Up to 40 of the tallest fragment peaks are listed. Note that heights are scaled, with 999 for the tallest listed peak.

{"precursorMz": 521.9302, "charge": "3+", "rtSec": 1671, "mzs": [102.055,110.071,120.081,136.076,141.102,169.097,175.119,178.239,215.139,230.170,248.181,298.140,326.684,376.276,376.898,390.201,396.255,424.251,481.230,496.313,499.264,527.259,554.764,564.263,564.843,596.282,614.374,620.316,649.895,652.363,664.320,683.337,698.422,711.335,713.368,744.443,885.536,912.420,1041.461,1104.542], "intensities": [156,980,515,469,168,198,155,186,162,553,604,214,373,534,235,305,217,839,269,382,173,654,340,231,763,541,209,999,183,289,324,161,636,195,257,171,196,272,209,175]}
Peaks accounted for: {"102.06": "imm E", "110.07": "imm H", "120.08": "imm F", "136.08": "imm Y", "175.12": "y1", "230.17": "cleaved tag", "326.68": "b4^2", "396.26": "a2", "424.25": "b2", "620.32": "y5", "652.36": "b4", "912.42": "y7", "1041.46": "y8"}
Peptide: [TMT6plex]-GHVEYEPNFSR
Confidence: 99%
PTMs: a TMT 6/10/11-plex tag on the N-terminus | Molecular formula: C67[13C]4H103N18[15N]O21 | Backbone bonds with an ion: 5 of 10 | Protein's organism: Felis catus | Neutral mass: 1562.769 Da

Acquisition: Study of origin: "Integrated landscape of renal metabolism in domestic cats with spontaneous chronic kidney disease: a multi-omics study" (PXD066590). Sample source (organism): Felis catus. Recorded for this sample: material: kidney medulla. Peptides were produced with trypsin as the protease. Acquisition instrument: Orbitrap Fusion Lumos.